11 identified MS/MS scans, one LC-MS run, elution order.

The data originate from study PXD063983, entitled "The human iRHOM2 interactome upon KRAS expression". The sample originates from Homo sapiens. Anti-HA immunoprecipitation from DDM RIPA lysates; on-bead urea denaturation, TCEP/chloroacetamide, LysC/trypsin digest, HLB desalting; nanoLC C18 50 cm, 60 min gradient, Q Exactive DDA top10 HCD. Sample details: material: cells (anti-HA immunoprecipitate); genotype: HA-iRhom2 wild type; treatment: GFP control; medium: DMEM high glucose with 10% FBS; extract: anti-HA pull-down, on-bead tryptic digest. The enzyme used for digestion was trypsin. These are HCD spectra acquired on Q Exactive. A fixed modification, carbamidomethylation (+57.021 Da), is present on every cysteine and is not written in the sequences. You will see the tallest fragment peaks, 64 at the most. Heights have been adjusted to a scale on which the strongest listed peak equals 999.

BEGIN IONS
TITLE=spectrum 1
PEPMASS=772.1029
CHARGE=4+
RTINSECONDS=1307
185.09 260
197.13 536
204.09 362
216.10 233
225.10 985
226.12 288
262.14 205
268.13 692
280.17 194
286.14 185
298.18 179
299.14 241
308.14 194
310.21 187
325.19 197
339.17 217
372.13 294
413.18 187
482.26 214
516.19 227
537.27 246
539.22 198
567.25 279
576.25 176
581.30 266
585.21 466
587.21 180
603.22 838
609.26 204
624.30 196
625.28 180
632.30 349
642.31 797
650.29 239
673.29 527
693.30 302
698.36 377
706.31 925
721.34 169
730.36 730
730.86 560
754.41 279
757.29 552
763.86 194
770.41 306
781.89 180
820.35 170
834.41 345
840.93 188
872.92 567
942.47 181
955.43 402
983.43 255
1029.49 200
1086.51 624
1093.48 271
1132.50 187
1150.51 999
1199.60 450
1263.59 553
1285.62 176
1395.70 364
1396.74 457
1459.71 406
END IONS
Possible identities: {"SHM(ox)SGSPGPGGSNTAPSTPVIGGSDKPGM(ox)EEK": "90%"}
Chemical formula: C125H201N37O50S2
Monoisotopic mass: 3084.3764 Da
Share of listed intensity explained: 69%
Protein: Extended synaptotagmin-2 (ESYT2, A0FGR8)
Measured neutral mass: 3084.382 Da
Order not fixed by the main ion series: S1-H2, S4-G5, P7-G8, P9-A15, P16-T18, P19-V20, G23-D25, G28-K32
Identified fragments:
185.09 → internal-SP
197.13 → internal-PV
216.10 → internal-NT
225.10 → b2
268.13 → internal-PST-18
280.17 → internal-TPV-18
286.14 → internal-PST
298.18 → internal-TPV
299.14 → internal-GSPG
308.14 → b3-64
310.21 → internal-PVI
339.17 → internal-SPGP
372.13 → b3
413.18 → internal-PGGSN
482.26 → internal-PSTPV
516.19 → b5
539.22 → b6-64
585.21 → b6-18
603.22 → b6
609.26 → y5
632.30 → y12^2
642.31 → y6-64
693.30 → b8-64
698.36 → y14-64^2
706.31 → y6
730.36 → y14^2
757.29 → b8
770.41 → y7-64
834.41 → y7
840.93 → y17-64^2
872.92 → y17^2
1029.49 → y10-64
1086.51 → y11-64
1093.48 → y10
1132.50 → y11-18
1150.51 → y11
1263.59 → y12
1285.62 → y27^2
1459.71 → y14

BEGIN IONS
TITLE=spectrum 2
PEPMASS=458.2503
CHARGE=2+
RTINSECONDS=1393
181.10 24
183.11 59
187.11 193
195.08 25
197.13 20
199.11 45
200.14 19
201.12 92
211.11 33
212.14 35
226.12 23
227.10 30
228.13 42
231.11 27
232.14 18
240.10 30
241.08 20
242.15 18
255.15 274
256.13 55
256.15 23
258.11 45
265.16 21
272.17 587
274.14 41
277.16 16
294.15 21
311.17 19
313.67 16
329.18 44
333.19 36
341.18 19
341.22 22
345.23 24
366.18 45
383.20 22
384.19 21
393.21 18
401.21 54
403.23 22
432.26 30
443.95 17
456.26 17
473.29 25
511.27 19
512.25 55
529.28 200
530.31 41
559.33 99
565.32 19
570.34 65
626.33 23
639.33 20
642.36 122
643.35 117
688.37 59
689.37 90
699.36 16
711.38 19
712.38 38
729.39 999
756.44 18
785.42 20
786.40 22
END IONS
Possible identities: {"SVSLQEPR": "99%"}
Chemical formula: C38H66N12O14
Monoisotopic mass: 914.4821 Da
Share of listed intensity explained: 70%
Protein: Inactive rhomboid protein 2 (RHBDF2, Q6PJF5)
Measured neutral mass: 914.486 Da
Order not fixed by the main ion series: S1-V2, P7-R8
Identified fragments:
183.11 → internal-SL-18
187.11 → b2
199.11 → internal-EP-28
201.12 → internal-SL
227.10 → internal-EP
240.10 → internal-QE-18
242.15 → internal-LQ
255.15 → y2-17
256.13 → b3-18
258.11 → internal-QE
272.17 → y2
274.14 → b3
311.17 → internal-SLQ-18
329.18 → internal-SLQ
383.20 → y3-18
384.19 → y3-17
401.21 → y3
511.27 → y4-18
512.25 → y4-17
529.28 → y4
642.36 → y5
711.38 → y6-18
729.39 → y6

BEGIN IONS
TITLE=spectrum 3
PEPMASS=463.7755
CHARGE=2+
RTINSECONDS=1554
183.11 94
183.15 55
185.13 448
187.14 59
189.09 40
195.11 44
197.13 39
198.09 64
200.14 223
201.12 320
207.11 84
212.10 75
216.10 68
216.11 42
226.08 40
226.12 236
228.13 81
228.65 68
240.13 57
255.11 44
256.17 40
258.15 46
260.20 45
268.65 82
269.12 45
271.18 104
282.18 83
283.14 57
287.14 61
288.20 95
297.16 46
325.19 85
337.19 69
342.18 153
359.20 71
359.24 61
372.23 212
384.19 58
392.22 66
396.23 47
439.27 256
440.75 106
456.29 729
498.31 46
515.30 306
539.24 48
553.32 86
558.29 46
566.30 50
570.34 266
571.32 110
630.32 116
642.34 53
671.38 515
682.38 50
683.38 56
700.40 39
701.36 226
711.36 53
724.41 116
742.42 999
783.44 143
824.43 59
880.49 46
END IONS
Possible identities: {"ALATNPALR": "99%"}
Chemical formula: C40H71N13O12
Monoisotopic mass: 925.5345 Da
Share of listed intensity explained: 53%
Protein: E3 ubiquitin-protein ligase UBR4 (UBR4, Q5T4S7)
Measured neutral mass: 925.536 Da
Order not fixed by the main ion series: A1-L2, L8-R9
Identified fragments:
185.13 → b2
198.09 → internal-TN-18
212.10 → internal-NP
216.10 → internal-TN
228.65 → y4^2
256.17 → b3
269.12 → internal-ATN-18
271.18 → y2-17
282.18 → internal-PAL
283.14 → internal-NPA
287.14 → internal-ATN
288.20 → y2
359.24 → y3
384.19 → internal-ATNP
396.23 → internal-NPAL
439.27 → y4-17
456.29 → y4
553.32 → y5-17
570.34 → y5
671.38 → y6
724.41 → y7-18
742.42 → y7

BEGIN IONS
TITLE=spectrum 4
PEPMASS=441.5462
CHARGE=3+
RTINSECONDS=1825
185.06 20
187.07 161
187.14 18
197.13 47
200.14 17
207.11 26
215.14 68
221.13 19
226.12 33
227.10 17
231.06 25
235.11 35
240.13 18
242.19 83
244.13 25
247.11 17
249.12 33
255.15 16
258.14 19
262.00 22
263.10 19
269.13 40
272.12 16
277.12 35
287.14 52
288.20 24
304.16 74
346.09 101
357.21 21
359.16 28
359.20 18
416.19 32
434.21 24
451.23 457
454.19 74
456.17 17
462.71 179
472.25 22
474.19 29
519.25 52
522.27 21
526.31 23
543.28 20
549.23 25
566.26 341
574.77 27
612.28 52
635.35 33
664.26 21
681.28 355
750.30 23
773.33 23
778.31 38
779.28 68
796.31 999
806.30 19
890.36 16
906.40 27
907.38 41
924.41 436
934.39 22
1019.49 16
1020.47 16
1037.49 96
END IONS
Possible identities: {"VGELKDDDFER": "99%"}
Chemical formula: C56H87N15O22
Monoisotopic mass: 1321.6150 Da
Share of listed intensity explained: 86%
Protein: Dual specificity mitogen-activated protein kinase kinase 2 (MAP2K2, P36507)
Measured neutral mass: 1321.617 Da
Order not fixed by the main ion series: G2-E3, E10-R11
Identified fragments:
187.07 → internal-GE
226.12 → y3^2
231.06 → internal-DD
235.11 → internal-DF-28
242.19 → internal-LK
244.13 → internal-KD
249.12 → internal-FE-28
258.14 → a3
263.10 → internal-DF
277.12 → internal-FE
287.14 → y2-17
304.16 → y2
346.09 → internal-DDD
357.21 → internal-LKD
359.16 → internal-KDD
434.21 → y3-17
451.23 → y3
454.19 → y7-17^2
462.71 → y7^2
472.25 → internal-LKDD
474.19 → internal-KDDD
519.25 → y8^2
549.23 → y4-17
566.26 → y4
612.28 → y10^2
664.26 → y5-17
681.28 → y5
778.31 → y6-18
779.28 → y6-17
796.31 → y6
906.40 → y7-18
907.38 → y7-17
924.41 → y7
1020.47 → y8-17
1037.49 → y8

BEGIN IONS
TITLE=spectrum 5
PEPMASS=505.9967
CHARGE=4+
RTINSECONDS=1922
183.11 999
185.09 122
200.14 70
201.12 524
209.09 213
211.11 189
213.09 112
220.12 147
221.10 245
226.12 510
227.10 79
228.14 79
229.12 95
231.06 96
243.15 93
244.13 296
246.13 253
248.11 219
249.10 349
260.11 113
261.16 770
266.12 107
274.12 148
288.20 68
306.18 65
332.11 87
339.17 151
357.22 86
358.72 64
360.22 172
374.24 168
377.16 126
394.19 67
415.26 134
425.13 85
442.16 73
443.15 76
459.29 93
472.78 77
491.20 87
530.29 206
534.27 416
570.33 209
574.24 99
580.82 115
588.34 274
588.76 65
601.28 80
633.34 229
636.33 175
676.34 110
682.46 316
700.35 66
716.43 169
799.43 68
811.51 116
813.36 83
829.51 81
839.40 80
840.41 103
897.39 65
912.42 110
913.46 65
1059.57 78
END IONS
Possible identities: {"QHQNTM(ox)EDKFIVCLNK": "90%"}
Chemical formula: C85H137N25O28S2
Monoisotopic mass: 2019.9506 Da
Share of listed intensity explained: 28%
Protein: DNA-dependent protein kinase catalytic subunit (PRKDC, P78527)
Measured neutral mass: 2019.958 Da
Order not fixed by the main ion series: Q1-H2, N4-I11, N15-K16
Identified fragments:
243.15 → y2-18
244.13 → y2-17
248.11 → b2-18
249.10 → b2-17
261.16 → y2
266.12 → b2
357.22 → y3-17
374.24 → y3
377.16 → b3-17
394.19 → b3
491.20 → b4-17
534.27 → y4
633.34 → y5

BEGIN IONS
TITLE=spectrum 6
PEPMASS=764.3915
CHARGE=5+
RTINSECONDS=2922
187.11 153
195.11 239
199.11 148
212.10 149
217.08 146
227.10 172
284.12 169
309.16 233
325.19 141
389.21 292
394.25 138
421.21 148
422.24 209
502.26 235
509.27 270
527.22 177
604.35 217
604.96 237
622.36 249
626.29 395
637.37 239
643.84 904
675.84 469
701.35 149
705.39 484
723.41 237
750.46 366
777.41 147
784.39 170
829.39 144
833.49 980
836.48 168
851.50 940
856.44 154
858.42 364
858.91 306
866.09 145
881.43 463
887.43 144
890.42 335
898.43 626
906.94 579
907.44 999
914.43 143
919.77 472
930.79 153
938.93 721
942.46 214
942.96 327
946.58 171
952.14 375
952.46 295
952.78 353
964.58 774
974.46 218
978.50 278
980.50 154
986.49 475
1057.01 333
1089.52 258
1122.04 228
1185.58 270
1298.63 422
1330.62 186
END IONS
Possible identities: {"KPPNLSITIPPPEKETQAPGEQDSM(ox)LPEGFQNRR": "90%"}
Chemical formula: C165H265N47O55S
Monoisotopic mass: 3816.9105 Da
Share of listed intensity explained: 63%
Protein: Inactive rhomboid protein 2 (RHBDF2, Q6PJF5)
Measured neutral mass: 3816.921 Da
Order not fixed by the main ion series: K1-S6, P12-Q17, G20-D23, S24-L26, P27-E28, G29-R34
Identified fragments:
284.12 → internal-PGE
309.16 → internal-PPN
325.19 → internal-PNL
389.21 → y6^2
421.21 → internal-PPPE
422.24 → internal-PPNL
502.26 → y8^2
509.27 → internal-PPNLS
622.36 → internal-PPNLSI
626.29 → y16^3
637.37 → b6
643.84 → y11-64^2
675.84 → y11^2
750.46 → b7
777.41 → y6
833.49 → b8-18
851.50 → b8
887.43 → y23^3
890.42 → y15^2
906.94 → y16-64^2
907.44 → y16-64^2 M+1
919.77 → y24^3
938.93 → y16^2
942.46 → y17-64^2
942.96 → y17-64^2 M+1
946.58 → b9-18
952.14 → y25^3
964.58 → b9
974.46 → y17^2
986.49 → y8-17
1298.63 → y23-64^2
1330.62 → y23^2

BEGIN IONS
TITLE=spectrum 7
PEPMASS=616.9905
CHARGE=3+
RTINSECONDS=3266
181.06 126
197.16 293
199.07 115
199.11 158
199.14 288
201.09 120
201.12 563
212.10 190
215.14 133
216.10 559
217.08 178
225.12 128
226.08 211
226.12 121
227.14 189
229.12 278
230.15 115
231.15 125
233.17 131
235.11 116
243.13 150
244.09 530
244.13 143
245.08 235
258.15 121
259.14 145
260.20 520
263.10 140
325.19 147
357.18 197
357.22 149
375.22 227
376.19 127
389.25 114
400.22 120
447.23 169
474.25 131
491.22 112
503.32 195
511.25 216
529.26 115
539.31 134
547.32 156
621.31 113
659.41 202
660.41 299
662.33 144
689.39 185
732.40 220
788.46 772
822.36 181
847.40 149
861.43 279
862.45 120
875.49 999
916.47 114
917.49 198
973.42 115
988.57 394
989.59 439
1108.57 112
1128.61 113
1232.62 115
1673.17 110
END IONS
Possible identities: {"KIFDIDEAEEGVKDLK": "99%"}
Chemical formula: C82H133N19O29
Monoisotopic mass: 1847.9517 Da
Share of listed intensity explained: 25%
Protein: Eukaryotic translation initiation factor 2 subunit 2 (EIF2S2, P20042)
Measured neutral mass: 1847.950 Da
Order not fixed by the main ion series: K1-F3, D4-I5, G11-V12, L15-K16
Identified fragments:
244.13 → b4-17^2
260.20 → y2
357.22 → y3-18
375.22 → y3
376.19 → internal-IFD
389.25 → b3
400.22 → internal-GVKD
491.22 → internal-FDID
503.32 → y4
659.41 → y6
732.40 → b6
788.46 → y7
861.43 → b7
917.49 → y8
1232.62 → y11

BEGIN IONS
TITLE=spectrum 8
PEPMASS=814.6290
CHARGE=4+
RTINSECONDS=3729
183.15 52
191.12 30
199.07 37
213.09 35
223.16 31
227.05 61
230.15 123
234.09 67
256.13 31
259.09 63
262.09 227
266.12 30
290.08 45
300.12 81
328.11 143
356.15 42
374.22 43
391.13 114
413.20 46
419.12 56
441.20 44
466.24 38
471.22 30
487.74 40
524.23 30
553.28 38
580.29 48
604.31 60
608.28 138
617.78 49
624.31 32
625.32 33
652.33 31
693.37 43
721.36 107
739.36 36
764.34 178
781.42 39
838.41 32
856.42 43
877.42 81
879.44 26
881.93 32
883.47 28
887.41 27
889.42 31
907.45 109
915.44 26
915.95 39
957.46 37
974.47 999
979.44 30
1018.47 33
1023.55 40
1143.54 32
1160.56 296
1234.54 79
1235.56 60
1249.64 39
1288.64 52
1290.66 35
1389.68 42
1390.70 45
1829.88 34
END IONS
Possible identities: {"TCEEPASSGAHIWPDDITKWPICTEQAR": "90%"}
Chemical formula: C140H211N39O47S2
Monoisotopic mass: 3254.4761 Da
Share of listed intensity explained: 65%
Protein: Inactive rhomboid protein 2 (RHBDF2, Q6PJF5)
Measured neutral mass: 3254.487 Da
Order not fixed by the main ion series: T1-C2, E4-W13, P14-I17, T24-E25, Q26-R28
Identified fragments:
213.09 → internal-PD
230.15 → internal-TK
234.09 → a2
256.13 → internal-PAS
259.09 → internal-EE
262.09 → b2
266.12 → internal-GAH
290.08 → internal-CE
328.11 → internal-PDD
356.15 → internal-EEP
374.22 → y3
391.13 → b3
419.12 → internal-CEE
441.20 → internal-PDDI
471.22 → internal-PASSGA
487.74 → y8^2
604.31 → y5
764.34 → y6
877.42 → y7
915.44 → y15^2
915.95 → y15^2 M+1
957.46 → y8-17
974.47 → y8
1143.54 → y9-17
1160.56 → y9
1288.64 → y10
1389.68 → y11
1390.70 → y11 M+1
1829.88 → y15

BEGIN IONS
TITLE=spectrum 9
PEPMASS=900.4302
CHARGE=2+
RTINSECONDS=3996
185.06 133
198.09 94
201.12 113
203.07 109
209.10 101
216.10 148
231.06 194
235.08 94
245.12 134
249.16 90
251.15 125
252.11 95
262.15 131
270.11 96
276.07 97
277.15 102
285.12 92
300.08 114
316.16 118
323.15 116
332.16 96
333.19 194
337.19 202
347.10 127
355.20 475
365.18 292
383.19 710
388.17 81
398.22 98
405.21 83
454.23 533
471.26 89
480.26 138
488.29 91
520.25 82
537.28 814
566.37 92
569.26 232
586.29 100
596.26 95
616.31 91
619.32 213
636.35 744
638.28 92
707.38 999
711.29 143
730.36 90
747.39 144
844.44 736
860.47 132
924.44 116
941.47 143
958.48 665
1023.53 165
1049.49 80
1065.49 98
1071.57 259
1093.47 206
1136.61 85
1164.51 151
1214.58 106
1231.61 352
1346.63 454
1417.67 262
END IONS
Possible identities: {"(pyro)-QASLADCLNHAVGFASR": "99%"}
Chemical formula: C76H118N24O25S
Monoisotopic mass: 1798.8421 Da
Share of listed intensity explained: 76%
Protein: Exportin-T (XPOT, O43592)
Measured neutral mass: 1798.846 Da
Order not fixed by the main ion series: Q1-S3, S16-R17
Identified fragments:
201.12 → internal-SL
209.10 → internal-HA
245.12 → y2-17
252.11 → internal-NH
262.15 → y2
270.11 → b3
276.07 → internal-DC
316.16 → y3-17
323.15 → internal-NHA
333.19 → y3
347.10 → internal-ADC
355.20 → a4
365.18 → b4-18
383.19 → b4
388.17 → internal-CLN
454.23 → b5
480.26 → y4
520.25 → y5-17
537.28 → y5
569.26 → b6
616.31 → y11^2
619.32 → y6-17
636.35 → y6
707.38 → y7
711.29 → b7-18
844.44 → y8
941.47 → y9-17
958.48 → y9
1071.57 → y10
1093.47 → b10
1164.51 → b11
1214.58 → y11-17
1231.61 → y11
1346.63 → y12
1417.67 → y13

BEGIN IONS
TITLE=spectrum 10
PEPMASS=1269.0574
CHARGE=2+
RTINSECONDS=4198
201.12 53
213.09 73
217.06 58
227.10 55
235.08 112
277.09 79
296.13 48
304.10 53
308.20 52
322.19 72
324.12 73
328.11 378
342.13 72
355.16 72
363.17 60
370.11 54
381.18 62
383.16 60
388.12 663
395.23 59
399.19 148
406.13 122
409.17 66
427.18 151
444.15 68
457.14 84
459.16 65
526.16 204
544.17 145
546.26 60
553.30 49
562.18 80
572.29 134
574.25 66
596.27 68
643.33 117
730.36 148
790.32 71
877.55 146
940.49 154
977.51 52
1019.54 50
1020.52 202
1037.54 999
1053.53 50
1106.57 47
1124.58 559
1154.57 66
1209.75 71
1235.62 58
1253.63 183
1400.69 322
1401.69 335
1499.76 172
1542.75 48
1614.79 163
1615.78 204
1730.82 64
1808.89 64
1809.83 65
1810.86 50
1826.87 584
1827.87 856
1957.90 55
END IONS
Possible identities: {"EEM(ox)SSMPDDVFESPPLSASYFR": "90%"}
Chemical formula: C110H161N25O40S2
Monoisotopic mass: 2536.0774 Da
Share of listed intensity explained: 79%
Protein: Inactive rhomboid protein 2 (RHBDF2, Q6PJF5)
Measured neutral mass: 2536.100 Da
Order not fixed by the main ion series: E1-M3, P7-D8, P15-L16, S19-Y20, F21-R22
Identified fragments:
201.12 → internal-LS
213.09 → internal-PD
217.06 → internal-M(ox)S-18
235.08 → internal-M(ox)S
277.09 → internal-EM(ox)
308.20 → internal-PPL
322.19 → y2
328.11 → internal-PDD
342.13 → b3-64
388.12 → b3-18
395.23 → internal-SPPL
406.13 → b3
409.17 → internal-SASY
427.18 → internal-PDDV
459.16 → internal-MPDD
553.30 → internal-PPLSAS
562.18 → b5-18
572.29 → y4
574.25 → internal-PDDVF
643.33 → y5
730.36 → y6
940.49 → y8
1019.54 → y9-18
1020.52 → y9-17
1037.54 → y9
1106.57 → y10-18
1124.58 → y10
1235.62 → y11-18
1253.63 → y11
1400.69 → y12
1401.69 → y12 M+1
1499.76 → y13
1614.79 → y14
1615.78 → y14 M+1
1809.83 → y16-17
1826.87 → y16
1827.87 → y16 M+1
1957.90 → y17

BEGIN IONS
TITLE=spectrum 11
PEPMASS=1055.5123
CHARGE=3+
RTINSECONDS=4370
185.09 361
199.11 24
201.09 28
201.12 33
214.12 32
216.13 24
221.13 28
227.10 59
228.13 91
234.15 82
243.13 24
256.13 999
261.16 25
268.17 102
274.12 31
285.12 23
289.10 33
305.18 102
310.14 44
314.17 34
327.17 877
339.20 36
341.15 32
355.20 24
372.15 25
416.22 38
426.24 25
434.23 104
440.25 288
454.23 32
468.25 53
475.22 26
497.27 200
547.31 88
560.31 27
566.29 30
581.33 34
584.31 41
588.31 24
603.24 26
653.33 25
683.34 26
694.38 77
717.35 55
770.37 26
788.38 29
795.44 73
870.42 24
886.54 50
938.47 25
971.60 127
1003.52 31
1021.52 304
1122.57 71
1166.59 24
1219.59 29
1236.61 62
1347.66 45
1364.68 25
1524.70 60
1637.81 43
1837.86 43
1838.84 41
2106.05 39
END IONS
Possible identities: {"(ac)-AAAALGSSSGSASPAVAELCQNTPETFLEASK": "99%"}
Chemical formula: C133H214N36O51S
Monoisotopic mass: 3163.4979 Da
Share of listed intensity explained: 85%
Protein: Peptide-N(4)-(N-acetyl-beta-glucosaminyl)asparagine amidase (NGLY1, Q96IV0)
Measured neutral mass: 3163.515 Da
Order not fixed by the main ion series: A1-A2, S8-V16, A17-L19, P24-T26, S31-K32
Identified fragments:
185.09 → b2
199.11 → internal-TP
201.09 → internal-AE
214.12 → internal-AAA
216.13 → y2-18
227.10 → internal-PE
228.13 → a3
234.15 → y2
243.13 → internal-EL
256.13 → b3
261.16 → internal-FL
268.17 → internal-PAV
274.12 → internal-LC
289.10 → internal-CQ
305.18 → y3
314.17 → internal-AEL
327.17 → b4
339.20 → internal-PAVA
355.20 → internal-SPAV
416.22 → y4-18
434.23 → y4
440.25 → b5
454.23 → y8-17^2
468.25 → internal-PAVAE
475.22 → internal-PETF
497.27 → b6
547.31 → y5
566.29 → b7-18
581.33 → internal-PAVAEL
584.31 → b7
588.31 → internal-PETFL
653.33 → b8-18
694.38 → y6
717.35 → internal-PETFLE
1003.52 → y9-18
1021.52 → y9
1122.57 → y10
1219.59 → y11-17
1236.61 → y11
1364.68 → y12
1524.70 → y13
1837.86 → y16